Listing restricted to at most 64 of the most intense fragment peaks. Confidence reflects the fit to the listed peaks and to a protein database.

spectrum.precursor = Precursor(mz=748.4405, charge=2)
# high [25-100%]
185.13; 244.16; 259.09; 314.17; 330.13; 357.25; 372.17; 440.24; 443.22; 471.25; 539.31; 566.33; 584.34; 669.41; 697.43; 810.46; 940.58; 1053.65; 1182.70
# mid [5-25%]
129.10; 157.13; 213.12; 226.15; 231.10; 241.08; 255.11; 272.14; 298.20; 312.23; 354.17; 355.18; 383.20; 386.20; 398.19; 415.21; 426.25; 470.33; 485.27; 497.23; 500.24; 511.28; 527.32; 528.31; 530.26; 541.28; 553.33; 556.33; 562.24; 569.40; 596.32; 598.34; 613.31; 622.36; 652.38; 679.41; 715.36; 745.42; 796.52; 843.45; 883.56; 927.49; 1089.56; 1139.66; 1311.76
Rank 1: LAEEIGSQVVLIPK
Confidence in the match: almost certain
Calculated monoisotopic mass: 1494.8657 Da
Precursor mass error: +0.5 ppm
Matched intensity: 45%
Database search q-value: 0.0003
Order not fixed by the main ion series: L1-A2, Q8-V9, P13-K14
Peaks accounted for:
mz,ion
244.16,y2+
940.58,y9+
443.22,b4+
1053.65,y10+
314.17,b3+
357.25,y3+
330.13,internal AEE
185.13,b2+
372.17,internal EEI
1182.70,y11+
312.23,internal VVL
569.40,y5+
883.56,y8+
1311.76,y12+
613.31,b6+
386.20,internal IGSQ
129.10,y1-H2O+
927.49,b9+
157.13,a2+
470.33,y4+
796.52,y7+

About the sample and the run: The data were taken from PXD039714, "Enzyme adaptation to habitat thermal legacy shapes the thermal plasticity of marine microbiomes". Proteins were cut into peptides with trypsin. The spectra were recorded on TripleTOF 5600.